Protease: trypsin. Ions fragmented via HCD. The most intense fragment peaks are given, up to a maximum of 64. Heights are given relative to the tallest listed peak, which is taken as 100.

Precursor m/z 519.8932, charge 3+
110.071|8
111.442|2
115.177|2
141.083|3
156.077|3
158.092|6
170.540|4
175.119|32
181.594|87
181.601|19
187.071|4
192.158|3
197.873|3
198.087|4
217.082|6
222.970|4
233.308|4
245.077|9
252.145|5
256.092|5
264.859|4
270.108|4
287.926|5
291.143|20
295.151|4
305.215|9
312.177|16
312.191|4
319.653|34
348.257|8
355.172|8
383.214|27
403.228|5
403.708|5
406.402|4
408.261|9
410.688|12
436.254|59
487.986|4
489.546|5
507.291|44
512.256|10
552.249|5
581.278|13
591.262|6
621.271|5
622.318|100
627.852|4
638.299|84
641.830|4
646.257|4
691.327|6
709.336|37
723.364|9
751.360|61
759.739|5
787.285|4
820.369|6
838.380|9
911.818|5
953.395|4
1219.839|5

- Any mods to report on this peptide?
  Yes, as follows: a TMTpro tag on the N-terminus and phosphorylation on S7.

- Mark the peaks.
  175.119  y1
312.177  y2
383.214  y3
512.256  y4
436.254  b1
507.291  b2
622.318  b3
751.360  b4
158.092  y1-NH3
295.151  y2-NH3
581.278  y5-H3PO4
291.143  y5-H3PO4++
638.299  y6-H3PO4
319.653  y6-H3PO4++
709.336  y7-H3PO4
355.172  y7-H3PO4++
838.380  y8-H3PO4
408.261  a1
723.364  a4
187.071  AD internal
217.082  DE-CO internal
245.077  DE internal
110.071  Imm-H
305.215  whole tag

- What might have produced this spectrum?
  [TMTpro]-MADEAGS[Phospho]EAHR
Assignment confidence: 99%

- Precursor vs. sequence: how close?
  The computed m/z is 519.8944; the error is therefore -2.4 ppm.

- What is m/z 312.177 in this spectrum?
  At m/z 312.177: y2, corresponding to the last 2 residues (HR), charge 1+.

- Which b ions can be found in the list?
  b1, b2, b3 and b4.

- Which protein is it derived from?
  Fibrinogen alpha chain (Fga, E9PV24), residues 525 to 535.